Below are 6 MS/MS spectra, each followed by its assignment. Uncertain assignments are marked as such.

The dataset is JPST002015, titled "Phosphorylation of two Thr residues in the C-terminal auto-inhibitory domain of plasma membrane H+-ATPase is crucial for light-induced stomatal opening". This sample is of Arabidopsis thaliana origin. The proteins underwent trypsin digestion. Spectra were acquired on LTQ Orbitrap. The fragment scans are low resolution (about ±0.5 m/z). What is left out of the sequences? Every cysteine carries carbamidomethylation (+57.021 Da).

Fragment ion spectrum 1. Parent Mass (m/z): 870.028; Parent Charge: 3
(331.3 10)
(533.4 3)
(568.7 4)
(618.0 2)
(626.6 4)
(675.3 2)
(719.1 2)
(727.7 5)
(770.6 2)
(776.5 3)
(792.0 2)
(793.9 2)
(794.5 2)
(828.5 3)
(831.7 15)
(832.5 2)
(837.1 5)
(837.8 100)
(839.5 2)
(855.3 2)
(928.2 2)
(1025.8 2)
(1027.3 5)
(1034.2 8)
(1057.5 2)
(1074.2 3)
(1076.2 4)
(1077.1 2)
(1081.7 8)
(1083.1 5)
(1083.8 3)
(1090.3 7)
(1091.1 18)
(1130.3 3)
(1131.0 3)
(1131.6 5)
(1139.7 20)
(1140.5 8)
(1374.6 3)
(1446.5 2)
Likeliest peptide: GGDVES[+79.9663]GKSEHADSDSDTFYIPSK
Estimated confidence: 60%
Other candidates: GGDVESGKS[+79.9663]EHADSDSDTFYIPSK, 40%
The doubt is over which residue is modified.
Explained peaks for the leading candidate:
* 837.8 = prec-H3PO4+++
* 1139.7 = b21++
* 331.3 = y3
* 1034.2 = b20-H3PO4++
* 1090.3 = b21-H3PO4++
* 1083.1 = b20++
* 1027.3 = y19-H3PO4++
* 1076.2 = y19++
* 626.6 = b13-H3PO4++
* 568.7 = b12-H3PO4++
* 776.5 = b15++
* 1374.6 = y12
* 828.5 = b17-H3PO4++
* 533.4 = b11-H3PO4++
* 792.0 = y14++
* 793.9 = y21+++
* 618.0 = b12++
* 855.3 = y7
* 675.3 = b13++
* 1057.5 = y9

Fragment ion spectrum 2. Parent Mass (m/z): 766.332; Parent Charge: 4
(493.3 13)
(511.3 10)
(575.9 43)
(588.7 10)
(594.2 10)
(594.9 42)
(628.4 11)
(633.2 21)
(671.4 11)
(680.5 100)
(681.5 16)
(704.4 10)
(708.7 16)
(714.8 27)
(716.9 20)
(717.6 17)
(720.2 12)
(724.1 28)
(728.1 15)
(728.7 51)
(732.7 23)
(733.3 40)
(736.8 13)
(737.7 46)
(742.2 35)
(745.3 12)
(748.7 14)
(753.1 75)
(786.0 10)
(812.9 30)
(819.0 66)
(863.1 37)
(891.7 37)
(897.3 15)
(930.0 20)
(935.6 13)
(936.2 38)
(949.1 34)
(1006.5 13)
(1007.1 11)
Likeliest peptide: EKPSS[+79.9663]PPTFDDGPTS[+79.9663]PPASLHEPEPSAK
Estimated confidence: 65%
Other candidates: EKPS[+79.9663]SPPTFDDGPTS[+79.9663]PPASLHEPEPSAK, 15%
The doubt is over which residue is modified.
Explained peaks for the leading candidate:
* 680.5 = y13++
* 819.0 = y23+++
* 575.9 = y16+++
* 594.9 = y17+++
* 936.2 = b18-H3PO4++ or y26+++
* 863.1 = y16++
* 891.7 = y17++
* 742.2 = prec-H3PO4++++
* 949.1 = y18++
* 633.2 = y18+++
* 1006.5 = y19++
* 628.4 = y6
* 511.3 = b5-H3PO4

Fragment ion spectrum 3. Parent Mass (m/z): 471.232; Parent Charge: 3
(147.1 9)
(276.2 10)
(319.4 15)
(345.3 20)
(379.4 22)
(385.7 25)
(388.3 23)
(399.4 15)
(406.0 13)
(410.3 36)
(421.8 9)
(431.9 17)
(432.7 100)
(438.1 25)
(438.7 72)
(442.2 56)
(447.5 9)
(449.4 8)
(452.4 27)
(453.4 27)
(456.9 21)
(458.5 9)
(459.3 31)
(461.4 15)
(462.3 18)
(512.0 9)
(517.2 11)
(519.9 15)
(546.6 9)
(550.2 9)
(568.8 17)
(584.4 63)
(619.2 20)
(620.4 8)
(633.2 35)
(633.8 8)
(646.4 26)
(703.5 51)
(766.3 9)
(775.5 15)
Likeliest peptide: RLS[+79.9663]LSEEQLEK
Estimated confidence: 95%
Order not fixed by the main ion series: R1-L4, Q8-L9
Explained peaks:
* 438.7 = prec-H3PO4+++
* 584.4 = b10-H3PO4++
* 633.2 = b10++
* 452.4 = b4-H3PO4
* 646.4 = y5
* 388.3 = y6++
* 619.2 = y10-H2O++ or b5-H2O
* 568.8 = b9++
* 431.9 = y7++
* 519.9 = b9-H3PO4++
* 319.4 = b5++
* 775.5 = y6
* 399.4 = b7-H3PO4++
* 517.2 = y4
* 276.2 = y2
* 147.1 = y1
* 766.3 = b6
* 550.2 = b4

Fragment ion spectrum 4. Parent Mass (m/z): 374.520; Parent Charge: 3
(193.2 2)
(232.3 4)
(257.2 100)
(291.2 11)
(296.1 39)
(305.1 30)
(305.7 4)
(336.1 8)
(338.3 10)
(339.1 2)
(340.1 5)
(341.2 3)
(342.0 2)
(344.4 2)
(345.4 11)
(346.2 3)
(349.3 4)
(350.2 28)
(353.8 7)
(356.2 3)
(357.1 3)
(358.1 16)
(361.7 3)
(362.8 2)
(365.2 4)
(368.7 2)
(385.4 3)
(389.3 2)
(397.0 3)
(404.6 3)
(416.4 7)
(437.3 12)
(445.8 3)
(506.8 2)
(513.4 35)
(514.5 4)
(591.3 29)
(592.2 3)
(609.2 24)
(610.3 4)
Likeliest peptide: TRS[+79.9663]PSPALGR
Estimated confidence: 85%
Other candidates: T[+79.9663]RSPSPALGR, 10%
The doubt is over which residue is modified.
Order not fixed by the main ion series: T1-S3, P4-S5, G9-R10
Explained peaks for the leading candidate:
* 257.2 = y5++
* 296.1 = b5-H2O++
* 513.4 = y5
* 305.1 = b5++
* 591.3 = b5-H2O
* 609.2 = b5
* 345.4 = y3
* 416.4 = y4
* 353.8 = b6++
* 610.3 = b5 iso1
* 349.3 = y7++
* 232.3 = y2
* 514.5 = y5 iso1
* 592.2 = b5-H2O iso1
* 445.8 = b8++
* 397.0 = b8-H3PO4++

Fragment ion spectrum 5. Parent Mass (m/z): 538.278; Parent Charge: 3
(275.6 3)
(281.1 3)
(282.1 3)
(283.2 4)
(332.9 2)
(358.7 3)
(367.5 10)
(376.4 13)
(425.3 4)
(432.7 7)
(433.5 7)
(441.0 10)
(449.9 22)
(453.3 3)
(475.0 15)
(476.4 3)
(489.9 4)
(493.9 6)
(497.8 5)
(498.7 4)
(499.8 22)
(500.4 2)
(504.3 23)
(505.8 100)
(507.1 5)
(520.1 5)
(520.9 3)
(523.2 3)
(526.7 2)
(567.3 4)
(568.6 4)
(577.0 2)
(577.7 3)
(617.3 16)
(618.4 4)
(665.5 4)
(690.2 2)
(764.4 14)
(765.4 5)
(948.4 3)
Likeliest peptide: RKVS[+79.9663]NPSFIAAQSK
Estimated confidence: 95%
Order not fixed by the main ion series: R1-N5, P6-S7, A10-K14
Explained peaks:
* 505.8 = prec-H3PO4+++
* 504.3 = y5
* 449.9 = b8-H3PO4++
* 617.3 = y6
* 475.0 = y9++
* 764.4 = y7
* 376.4 = b7-H3PO4++
* 765.4 = y7 iso1
* 567.3 = b5-H3PO4
* 618.4 = y6 iso1
* 425.3 = b7++
* 948.4 = y9
* 453.3 = b4-H3PO4
* 577.7 = b11-H3PO4++

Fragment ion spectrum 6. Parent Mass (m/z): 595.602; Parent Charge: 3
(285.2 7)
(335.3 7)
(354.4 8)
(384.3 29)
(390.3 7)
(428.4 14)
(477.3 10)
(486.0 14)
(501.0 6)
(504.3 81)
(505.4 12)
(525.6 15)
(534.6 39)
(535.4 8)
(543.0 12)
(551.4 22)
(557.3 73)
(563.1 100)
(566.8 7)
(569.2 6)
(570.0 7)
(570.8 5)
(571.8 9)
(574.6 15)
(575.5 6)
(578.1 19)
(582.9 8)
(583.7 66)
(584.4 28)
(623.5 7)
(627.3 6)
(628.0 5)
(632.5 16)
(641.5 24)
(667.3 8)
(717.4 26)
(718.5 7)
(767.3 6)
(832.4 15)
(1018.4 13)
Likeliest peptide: RKS[+79.9663]LSDGEDNVNNTR
Estimated confidence: 80%
Other candidates: RKSLS[+79.9663]DGEDNVNNTR, 20%
The doubt is over which residue is modified.
Explained peaks for the leading candidate:
* 563.1 = prec-H3PO4+++
* 504.3 = y4
* 534.6 = b9++
* 384.3 = b6++
* 717.4 = y6
* 641.5 = b11++
* 632.5 = b11-H2O++
* 832.4 = y7
* 428.4 = b8-H3PO4++
* 486.0 = b9-H3PO4++
* 1018.4 = y9
* 505.4 = y4 iso1
* 543.0 = b10-H3PO4++
* 477.3 = b8++
* 582.9 = b10-H2O++
* 354.4 = b3-H3PO4
* 667.3 = y12++
* 390.3 = y3
* 335.3 = b6-H3PO4++
* 718.5 = y6 iso1
* 285.2 = b2
* 767.3 = b6